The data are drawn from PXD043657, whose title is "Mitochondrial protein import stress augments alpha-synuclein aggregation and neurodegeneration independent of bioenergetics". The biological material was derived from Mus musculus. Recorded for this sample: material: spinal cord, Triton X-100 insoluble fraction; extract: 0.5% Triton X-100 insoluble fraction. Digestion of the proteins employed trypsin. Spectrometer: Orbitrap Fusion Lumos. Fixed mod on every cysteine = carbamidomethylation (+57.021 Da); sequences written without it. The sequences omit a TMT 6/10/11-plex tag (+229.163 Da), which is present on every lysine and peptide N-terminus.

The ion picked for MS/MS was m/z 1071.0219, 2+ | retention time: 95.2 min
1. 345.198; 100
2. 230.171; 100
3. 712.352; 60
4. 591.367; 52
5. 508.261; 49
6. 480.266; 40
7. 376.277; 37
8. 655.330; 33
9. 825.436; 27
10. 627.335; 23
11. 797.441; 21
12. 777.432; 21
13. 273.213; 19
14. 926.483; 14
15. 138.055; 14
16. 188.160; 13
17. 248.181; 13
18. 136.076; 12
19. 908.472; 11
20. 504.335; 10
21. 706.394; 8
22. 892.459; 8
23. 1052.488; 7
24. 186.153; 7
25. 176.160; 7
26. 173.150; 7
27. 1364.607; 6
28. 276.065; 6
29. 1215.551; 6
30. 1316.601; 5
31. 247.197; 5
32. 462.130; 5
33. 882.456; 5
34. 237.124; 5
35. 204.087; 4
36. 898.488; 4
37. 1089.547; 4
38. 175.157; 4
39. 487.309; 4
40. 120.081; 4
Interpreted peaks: 376.277 (y1), 504.335 (y2), 591.367 (y3), 706.394 (y4), 777.432 (y5), 892.459 (y6), 1052.488 (y7), 1215.551 (y8), 1316.601 (y9), 345.198 (b1), 508.261 (b2), 655.330 (b3), 712.352 (b4), 825.436 (b5), 926.483 (b6), 1089.547 (b7), 1364.607 (b9), 487.309 (y2-NH3), 908.472 (b6-H2O), 480.266 (a2), 627.335 (a3), 797.441 (a5), 898.488 (a6), 276.065 (int CD), 462.130 (int CDAD), 120.081 (imm. F), 136.076 (imm. Y), 230.171 (tag ion)
Hits:
* DYFGLTYCDADSQK - very high, 99%
Mods: only the fixed ones; Molecular formula: C89[13C]8H143N19[15N]2O31S; Calculated mass: 2140.0189 Da; Mass error: +4.8 ppm; Share of listed intensity explained: 87%; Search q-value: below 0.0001; Taxon: Mus musculus; Observed mass: 2140.029 Da; Residues the ladder does not order: none